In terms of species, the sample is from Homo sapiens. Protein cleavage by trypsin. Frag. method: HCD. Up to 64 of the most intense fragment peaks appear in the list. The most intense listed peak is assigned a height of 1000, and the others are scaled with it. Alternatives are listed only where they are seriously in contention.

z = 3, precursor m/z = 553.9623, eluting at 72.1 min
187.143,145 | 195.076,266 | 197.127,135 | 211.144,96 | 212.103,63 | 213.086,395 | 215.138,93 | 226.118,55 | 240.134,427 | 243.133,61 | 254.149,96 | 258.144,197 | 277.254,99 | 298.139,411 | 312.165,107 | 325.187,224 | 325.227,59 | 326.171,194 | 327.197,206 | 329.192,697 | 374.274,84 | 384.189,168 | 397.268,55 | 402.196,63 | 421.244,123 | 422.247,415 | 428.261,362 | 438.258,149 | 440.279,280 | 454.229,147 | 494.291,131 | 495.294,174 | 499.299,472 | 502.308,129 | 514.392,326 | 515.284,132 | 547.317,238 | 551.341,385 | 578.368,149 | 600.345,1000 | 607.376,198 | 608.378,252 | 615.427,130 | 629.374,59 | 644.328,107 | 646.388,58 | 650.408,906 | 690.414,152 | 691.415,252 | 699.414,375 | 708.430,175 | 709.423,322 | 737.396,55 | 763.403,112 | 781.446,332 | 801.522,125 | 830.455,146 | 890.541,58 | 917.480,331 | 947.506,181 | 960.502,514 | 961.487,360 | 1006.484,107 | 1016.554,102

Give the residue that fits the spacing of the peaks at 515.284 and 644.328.
Difference 129.044, in line with glutamate (E) (residue mass 129.043).

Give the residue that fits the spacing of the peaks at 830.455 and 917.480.
The two peaks differ by 87.025; this matches serine (S), residue mass 87.032.

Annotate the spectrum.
[(329.192, "y3+ +PGR"), (428.261, "y4+ +V"), (499.299, "y5+ +A"), (600.345, "y6+ +T"), (699.414, "y7+ +V"), (830.455, "y8+ +M"), (917.480, "y9+ +S"), (1016.554, "y10+ +V"), (258.144, "b2+ +[Carbamyl]-TL"), (402.196, "b4+ +SG"), (515.284, "b5+ +L"), (644.328, "b6+ +E"), (312.165, "y3-NH3+"), (240.134, "b2-H2O+"), (384.189, "b4-H2O+"), (254.149, "int. VPG"), (325.187, "int. AVPG")]

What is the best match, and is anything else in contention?
[Carbamyl]-TLSGLEVSMVTAVPGR
Estimated confidence: very strong

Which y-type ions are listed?
y3, y4, y5, y6, y7, y8, y9 and y10.

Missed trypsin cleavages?
Missed cleavages: none.

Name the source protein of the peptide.
Glutathione reductase, mitochondrial (GSR, P00390), residues 301 to 316.

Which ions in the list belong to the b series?
b2, b4, b5 and b6.